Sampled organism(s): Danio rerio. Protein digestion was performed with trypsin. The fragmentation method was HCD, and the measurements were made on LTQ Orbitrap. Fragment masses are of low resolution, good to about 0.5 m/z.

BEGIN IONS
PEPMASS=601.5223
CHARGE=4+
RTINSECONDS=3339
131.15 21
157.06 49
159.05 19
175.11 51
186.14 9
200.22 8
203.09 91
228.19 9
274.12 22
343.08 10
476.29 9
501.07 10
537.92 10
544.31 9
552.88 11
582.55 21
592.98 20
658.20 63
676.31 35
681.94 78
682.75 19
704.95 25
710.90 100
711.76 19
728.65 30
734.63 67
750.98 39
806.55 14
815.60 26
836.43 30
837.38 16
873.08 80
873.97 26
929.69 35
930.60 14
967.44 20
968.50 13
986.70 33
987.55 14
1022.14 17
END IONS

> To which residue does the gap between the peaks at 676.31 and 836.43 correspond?
The observed gap, 160.12, agrees with the residue mass of cysteine (C) with carbamidomethylation, 160.03.

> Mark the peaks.
175.11 is y1 +R | 476.29 is y4 +SLT | 676.31 is y6 +SL | 836.43 is y7 +C[Carbamidomethyl] | 967.44 is y8 +M | 552.88 is y9^2 +H | 750.98 is y13^2 | 501.07 is y13^3 | 815.60 is y14^2 +E | 873.08 is y15^2 +D | 582.55 is y15^3 | 929.69 is y16^2 +L | 986.70 is y17^2 +N | 658.20 is y17^3 | 1022.14 is y18^2 +A | 681.94 is y18^3 | 710.90 is y19^3 +S | 734.63 is y20^3 +A | 203.09 is b2 +SD | 274.12 is b3 +A | 157.06 is y1-H2O | 806.55 is y14-H2O^2 | 343.08 is b4-H2O | 837.38 is y7 M+1 | 968.50 is y8 M+1

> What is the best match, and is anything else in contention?
SDASANLDEHTASHMC[Carbamidomethyl]SLSLTR - near certain